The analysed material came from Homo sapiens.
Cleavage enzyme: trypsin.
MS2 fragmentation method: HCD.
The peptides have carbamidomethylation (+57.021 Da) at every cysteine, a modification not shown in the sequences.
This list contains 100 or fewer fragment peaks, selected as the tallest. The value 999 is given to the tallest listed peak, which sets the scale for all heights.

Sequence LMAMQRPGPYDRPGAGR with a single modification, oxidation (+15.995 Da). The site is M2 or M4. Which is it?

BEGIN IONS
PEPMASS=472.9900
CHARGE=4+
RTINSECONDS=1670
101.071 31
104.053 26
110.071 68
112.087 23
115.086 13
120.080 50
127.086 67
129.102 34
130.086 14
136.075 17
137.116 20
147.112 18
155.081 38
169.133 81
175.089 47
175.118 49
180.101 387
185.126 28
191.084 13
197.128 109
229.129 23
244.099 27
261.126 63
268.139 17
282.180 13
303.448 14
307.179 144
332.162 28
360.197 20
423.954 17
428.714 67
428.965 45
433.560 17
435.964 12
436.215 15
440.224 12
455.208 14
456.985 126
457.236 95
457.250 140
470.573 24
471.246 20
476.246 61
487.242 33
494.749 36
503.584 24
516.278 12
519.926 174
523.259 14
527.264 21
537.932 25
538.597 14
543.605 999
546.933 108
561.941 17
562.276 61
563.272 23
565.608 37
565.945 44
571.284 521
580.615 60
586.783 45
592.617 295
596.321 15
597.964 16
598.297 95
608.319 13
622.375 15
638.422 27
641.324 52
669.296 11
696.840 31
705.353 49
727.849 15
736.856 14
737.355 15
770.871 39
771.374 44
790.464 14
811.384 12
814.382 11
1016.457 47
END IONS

Take b2 at 261.126, y14^3+ at 519.926 and y15^3+ at 543.605: this evidence fits M2 and not M4. The modification resides on M2; written in full, LM(ox)AMQRPGPYDRPGAGR.

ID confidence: probable, 90%
Labelled peaks: 101.071 (imm(Q)) | 104.053 (imm(M)) | 112.087 (imm(R-NH3)) | 127.086 (int(PG-CO)) | 136.075 (imm(Y)) | 155.081 (int(PG)) | 175.118 (y1) | 197.128 (b2-CH4SO) | 229.129 (y5^2+) | 261.126 (b2) | 307.179 (y6^2+) | 332.162 (b3) | 360.197 (y4) | 433.560 (y12^3+) | 440.224 (y5-NH3) | 456.985 (p-CH4SO^4+) | 457.236 (p-CH4SO^4+ 13C) | 457.250 (y5) | 476.246 (y13^3+) | 487.242 (int(AMQR)) | 494.749 (y9^2+) | 519.926 (y14^3+) | 523.259 (y10^2+) | 527.264 (b5-CH4SO) | 543.605 (y15^3+) | 563.272 (y11-NH3^2+) | 592.617 (y16^3+) | 596.321 (y6-NH3) | 641.324 (y12-NH3^2+) | 705.353 (y13-NH3^2+) | 770.871 (y14-NH3^2+) | 771.374 (y14-NH3^2+ 13C)